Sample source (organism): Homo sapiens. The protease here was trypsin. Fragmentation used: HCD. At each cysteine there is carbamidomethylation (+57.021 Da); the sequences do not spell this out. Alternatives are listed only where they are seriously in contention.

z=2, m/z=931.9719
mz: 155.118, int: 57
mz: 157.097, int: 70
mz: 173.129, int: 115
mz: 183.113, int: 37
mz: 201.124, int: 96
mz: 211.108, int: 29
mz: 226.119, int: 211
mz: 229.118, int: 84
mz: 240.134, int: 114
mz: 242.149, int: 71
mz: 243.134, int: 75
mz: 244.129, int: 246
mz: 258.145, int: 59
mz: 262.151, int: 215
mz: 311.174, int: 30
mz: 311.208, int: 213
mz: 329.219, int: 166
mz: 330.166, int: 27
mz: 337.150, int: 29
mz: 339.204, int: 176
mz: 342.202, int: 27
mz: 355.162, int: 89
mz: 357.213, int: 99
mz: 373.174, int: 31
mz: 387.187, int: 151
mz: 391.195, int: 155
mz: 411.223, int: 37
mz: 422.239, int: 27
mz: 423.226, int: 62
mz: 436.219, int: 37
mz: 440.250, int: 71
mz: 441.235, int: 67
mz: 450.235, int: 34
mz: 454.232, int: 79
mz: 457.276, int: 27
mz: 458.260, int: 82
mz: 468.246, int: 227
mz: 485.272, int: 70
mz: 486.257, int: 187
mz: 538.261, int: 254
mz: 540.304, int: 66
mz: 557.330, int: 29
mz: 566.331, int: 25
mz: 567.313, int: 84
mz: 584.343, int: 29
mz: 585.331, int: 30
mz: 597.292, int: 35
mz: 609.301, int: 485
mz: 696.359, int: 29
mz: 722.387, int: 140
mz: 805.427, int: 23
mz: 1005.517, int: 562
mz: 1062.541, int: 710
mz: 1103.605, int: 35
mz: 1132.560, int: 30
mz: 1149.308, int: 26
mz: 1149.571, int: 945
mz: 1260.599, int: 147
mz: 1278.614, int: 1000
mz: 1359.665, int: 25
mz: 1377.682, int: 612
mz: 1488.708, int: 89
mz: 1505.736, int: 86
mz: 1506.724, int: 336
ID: VGSIQVESGPWLAFESR selected as M+1
Assignment confidence: 75%
Alternative assignments: VGSIQ[+0.9840]VESGPWLAFESR (prob. 15%)
Species: Homo sapiens; Neutral mass: 1861.929 Da (M+1 peak)
Fragment matches (best match):
mz: 155.118, int: 57 ?
mz: 157.097, int: 70 b2
mz: 173.129, int: 115 internal SI-CO
mz: 183.113, int: 37 internal SI-H2O
mz: 201.124, int: 96 internal SI
mz: 211.108, int: 29 internal VE-H2O
mz: 226.119, int: 211 b3-H2O
mz: 229.118, int: 84 internal VE
mz: 240.134, int: 114 internal GSI-H2O
mz: 242.149, int: 71 internal IQ
mz: 243.134, int: 75 ?
mz: 244.129, int: 246 b3
mz: 258.145, int: 59 internal GSI
mz: 262.151, int: 215 y2
mz: 311.174, int: 30 ?
mz: 311.208, int: 213 ?
mz: 329.219, int: 166 a4
mz: 330.166, int: 27 ?
mz: 337.150, int: 29 ?
mz: 339.204, int: 176 b4-H2O
mz: 342.202, int: 27 ?
mz: 355.162, int: 89 ?
mz: 357.213, int: 99 b4
mz: 373.174, int: 31 internal VESG
mz: 387.187, int: 151 ?
mz: 391.195, int: 155 y3
mz: 411.223, int: 37 ?
mz: 422.239, int: 27 ?
mz: 423.226, int: 62 ?
mz: 436.219, int: 37 ?
mz: 440.250, int: 71 ?
mz: 441.235, int: 67 ?
mz: 450.235, int: 34 ?
mz: 454.232, int: 79 ?
mz: 457.276, int: 27 a5
mz: 458.260, int: 82 ?
mz: 468.246, int: 227 b5-NH3
mz: 485.272, int: 70 b5
mz: 486.257, int: 187 ?
mz: 538.261, int: 254 y4
mz: 540.304, int: 66 ?
mz: 557.330, int: 29 ?
mz: 566.331, int: 25 b6-H2O
mz: 567.313, int: 84 b6-NH3
mz: 584.343, int: 29 b6
mz: 585.331, int: 30 ?
mz: 597.292, int: 35 ?
mz: 609.301, int: 485 y5
mz: 696.359, int: 29 b7-NH3
mz: 722.387, int: 140 y6
mz: 805.427, int: 23 ?
mz: 1005.517, int: 562 y8
mz: 1062.541, int: 710 y9
mz: 1103.605, int: 35 ?
mz: 1132.560, int: 30 ?
mz: 1149.308, int: 26 ?
mz: 1149.571, int: 945 y10
mz: 1260.599, int: 147 y11-H2O
mz: 1278.614, int: 1000 y11
mz: 1359.665, int: 25 y12-H2O
mz: 1377.682, int: 612 y12
mz: 1488.708, int: 89 y13-NH3
mz: 1505.736, int: 86 y13
mz: 1506.724, int: 336 ?